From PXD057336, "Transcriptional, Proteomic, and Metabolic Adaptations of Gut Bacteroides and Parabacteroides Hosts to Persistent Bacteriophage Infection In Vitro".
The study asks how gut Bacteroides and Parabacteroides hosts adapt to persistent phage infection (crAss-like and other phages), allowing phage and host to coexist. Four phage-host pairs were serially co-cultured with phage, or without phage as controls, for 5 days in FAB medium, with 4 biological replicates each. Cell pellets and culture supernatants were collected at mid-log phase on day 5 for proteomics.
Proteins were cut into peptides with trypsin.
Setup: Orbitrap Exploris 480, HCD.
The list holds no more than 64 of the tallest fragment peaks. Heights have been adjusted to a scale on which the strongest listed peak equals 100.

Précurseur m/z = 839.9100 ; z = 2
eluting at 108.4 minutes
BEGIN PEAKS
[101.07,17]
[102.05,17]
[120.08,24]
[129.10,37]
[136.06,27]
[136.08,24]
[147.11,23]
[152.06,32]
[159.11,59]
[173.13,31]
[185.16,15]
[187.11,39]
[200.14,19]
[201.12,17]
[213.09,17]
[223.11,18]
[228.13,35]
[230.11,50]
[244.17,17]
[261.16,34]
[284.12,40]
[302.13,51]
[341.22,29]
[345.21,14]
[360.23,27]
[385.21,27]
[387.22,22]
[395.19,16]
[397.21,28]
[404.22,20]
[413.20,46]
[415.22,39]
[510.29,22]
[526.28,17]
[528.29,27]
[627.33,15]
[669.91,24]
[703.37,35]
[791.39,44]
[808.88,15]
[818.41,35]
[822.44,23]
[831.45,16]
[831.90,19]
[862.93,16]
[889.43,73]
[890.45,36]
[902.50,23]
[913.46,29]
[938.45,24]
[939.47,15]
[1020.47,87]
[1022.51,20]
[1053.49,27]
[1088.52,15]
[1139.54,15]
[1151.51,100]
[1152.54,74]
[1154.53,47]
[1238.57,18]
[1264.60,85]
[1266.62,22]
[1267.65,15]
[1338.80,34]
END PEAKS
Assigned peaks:
a1: 102.05
b2-H2O: 213.09
int(AAS): 230.11
b3-H2O: 284.12
b3: 302.13
a4: 387.22
b4-H2O: 397.21
y4: 404.22
b4: 415.22
b5-H2O: 510.29
b5: 528.29
y7: 703.37
y8: 818.41
y9: 889.43
y10: 1020.47
y11: 1151.51
y12: 1264.60
Assignment: ETAILMMADAVEAASR
Confidence: 99%
Other candidates: n/a
PTMs: none; Elemental formula: C69H119N19O25S2; Precursor error: -0.7 ppm; Share of listed intensity explained: 38%; Bond coverage: 8 of 15; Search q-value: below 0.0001; Measured neutral mass: 1677.805 Da